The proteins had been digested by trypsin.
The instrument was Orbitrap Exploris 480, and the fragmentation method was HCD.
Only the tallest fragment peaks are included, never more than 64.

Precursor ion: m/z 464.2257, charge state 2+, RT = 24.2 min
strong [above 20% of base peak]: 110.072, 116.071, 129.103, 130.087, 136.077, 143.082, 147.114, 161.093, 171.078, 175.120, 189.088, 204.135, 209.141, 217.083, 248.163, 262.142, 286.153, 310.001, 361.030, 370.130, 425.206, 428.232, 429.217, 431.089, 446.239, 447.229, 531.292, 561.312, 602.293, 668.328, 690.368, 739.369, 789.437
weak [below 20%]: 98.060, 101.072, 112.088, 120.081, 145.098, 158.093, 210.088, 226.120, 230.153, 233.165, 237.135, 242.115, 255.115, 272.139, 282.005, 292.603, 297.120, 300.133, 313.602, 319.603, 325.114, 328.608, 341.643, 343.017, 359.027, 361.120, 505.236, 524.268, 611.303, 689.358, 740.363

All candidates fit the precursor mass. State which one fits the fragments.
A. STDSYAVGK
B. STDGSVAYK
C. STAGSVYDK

C (STAGSVYDK).

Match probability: 0.99
Fragment assignments: y1-H2O at 129.103, y1-NH3 at 130.087, imm(Y) at 136.077, y1 at 147.114, a2 at 161.093, b2-H2O at 171.078, b2 at 189.088, b3-H2O at 242.115, y2 at 262.142, y3 at 425.206, y4 at 524.268, y5 at 611.303, y6 at 668.328, y7 at 739.369